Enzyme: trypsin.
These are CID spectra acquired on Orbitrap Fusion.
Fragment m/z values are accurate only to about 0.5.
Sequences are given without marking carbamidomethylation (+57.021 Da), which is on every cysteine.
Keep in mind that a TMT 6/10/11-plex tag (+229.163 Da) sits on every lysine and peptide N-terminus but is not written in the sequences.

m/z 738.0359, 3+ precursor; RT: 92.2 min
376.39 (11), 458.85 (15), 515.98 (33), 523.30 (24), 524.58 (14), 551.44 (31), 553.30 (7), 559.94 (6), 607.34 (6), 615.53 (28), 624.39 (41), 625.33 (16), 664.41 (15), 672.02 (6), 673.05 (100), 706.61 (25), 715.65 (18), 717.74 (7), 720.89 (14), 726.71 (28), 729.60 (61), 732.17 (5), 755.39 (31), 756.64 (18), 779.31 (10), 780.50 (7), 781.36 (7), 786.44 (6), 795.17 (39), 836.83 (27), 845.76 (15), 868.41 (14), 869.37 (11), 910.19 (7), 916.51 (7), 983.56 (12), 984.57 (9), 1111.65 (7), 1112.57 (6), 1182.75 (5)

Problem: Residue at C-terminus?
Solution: Lysine [K].

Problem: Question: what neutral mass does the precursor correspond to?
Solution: 2211.086 Da, where the mass equals 3 times (m/z − 1.00728).

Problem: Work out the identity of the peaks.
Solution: [(376.39, "y1"), (458.85, "b5²⁺"), (515.98, "b6²⁺"), (523.30, "y2"), (551.44, "b7²⁺"), (553.30, "b2"), (607.34, "y3-NH3"), (615.53, "b8²⁺"), (624.39, "y3"), (625.33, "y3 13C"), (673.05, "b9²⁺"), (729.60, "b10²⁺"), (732.17, "parent-H2O³⁺"), (755.39, "y4"), (779.31, "b4"), (795.17, "b11²⁺"), (836.83, "b12-NH3²⁺ or b12-H2O²⁺"), (845.76, "b12²⁺"), (868.41, "y5"), (916.51, "b5"), (983.56, "y6"), (984.57, "y6 13C"), (1111.65, "y7"), (1182.75, "y8")]

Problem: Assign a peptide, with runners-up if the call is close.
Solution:
* CYPEHNAQDLMTFK | 0.99